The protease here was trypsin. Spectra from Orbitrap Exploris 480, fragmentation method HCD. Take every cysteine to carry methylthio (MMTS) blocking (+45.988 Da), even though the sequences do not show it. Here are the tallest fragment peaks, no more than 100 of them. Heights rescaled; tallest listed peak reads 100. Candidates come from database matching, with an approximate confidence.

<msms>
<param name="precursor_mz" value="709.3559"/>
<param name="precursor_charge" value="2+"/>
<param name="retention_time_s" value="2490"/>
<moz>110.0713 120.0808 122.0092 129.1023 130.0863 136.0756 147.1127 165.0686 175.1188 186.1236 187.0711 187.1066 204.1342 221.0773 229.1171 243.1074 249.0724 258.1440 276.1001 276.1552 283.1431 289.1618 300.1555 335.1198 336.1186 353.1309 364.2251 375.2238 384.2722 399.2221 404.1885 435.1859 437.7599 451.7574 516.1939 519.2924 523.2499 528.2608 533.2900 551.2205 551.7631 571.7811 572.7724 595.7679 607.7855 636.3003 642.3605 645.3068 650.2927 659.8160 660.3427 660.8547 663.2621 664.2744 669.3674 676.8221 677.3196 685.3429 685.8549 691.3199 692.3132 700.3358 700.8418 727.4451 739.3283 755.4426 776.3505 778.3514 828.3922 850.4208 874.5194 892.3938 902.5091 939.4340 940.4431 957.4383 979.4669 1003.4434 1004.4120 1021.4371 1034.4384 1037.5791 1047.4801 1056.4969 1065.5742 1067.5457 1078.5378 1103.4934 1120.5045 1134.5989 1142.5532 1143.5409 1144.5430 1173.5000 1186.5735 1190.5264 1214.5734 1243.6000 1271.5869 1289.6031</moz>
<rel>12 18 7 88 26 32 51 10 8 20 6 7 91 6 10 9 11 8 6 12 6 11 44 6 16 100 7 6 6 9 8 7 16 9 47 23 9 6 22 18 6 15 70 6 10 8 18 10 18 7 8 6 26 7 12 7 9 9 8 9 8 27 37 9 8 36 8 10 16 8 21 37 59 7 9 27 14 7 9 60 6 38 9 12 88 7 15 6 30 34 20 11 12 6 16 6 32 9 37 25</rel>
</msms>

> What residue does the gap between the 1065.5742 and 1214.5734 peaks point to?
The distance between the peaks is 148.9992, which fits the residue mass of cysteine (C) with methylthio (MMTS) blocking, 148.9969.

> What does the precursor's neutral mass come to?
1416.697 Da, calculated as (m/z − 1.00728) × 2.

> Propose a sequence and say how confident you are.
VKREEIFYCGK
Est. probability: 99%
Not ruled out: none in contention

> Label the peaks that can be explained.
imm(F) (120.0808), y1-H2O (129.1023), y1-NH3 (130.0863), imm(Y) (136.0756), y1 (147.1127), y2-H2O (186.1236), y2-NH3 (187.1066), y2 (204.1342), y3-H2O (335.1198), y3 (353.1309), b3 (384.2722), b7^2 (451.7574), y4 (516.1939), b8^2 (533.2900), y9^2 (595.7679), b9^2 (607.7855), b10^2 (636.3003), b5 (642.3605), y10^2 (659.8160), y5 (663.2621), precursor-H2O^2 (700.3358), precursor-NH3^2 (700.8418), a6 (727.4451), b6 (755.4426), y6 (776.3505), a7 (874.5194), b7 (902.5091), y8 (1034.4384), a8 (1037.5791), b8 (1065.5742), y9-NH3 (1173.5000), a9 (1186.5735), y9 (1190.5264), b9 (1214.5734), a10 (1243.6000), b10 (1271.5869)
Likely interfering peptide: ADIVENQVM[+15.9949]DNR/2 at m/z 710.33, with y1 (175.1188), b2 (187.0711), y2 (289.1618), b3 (300.1555), b4 (399.2221), y3 (404.1885), y4 (551.2205), y5 (650.2927), y6 (778.3514), y7 (892.3938), y8 (1021.4371), y9 (1120.5045)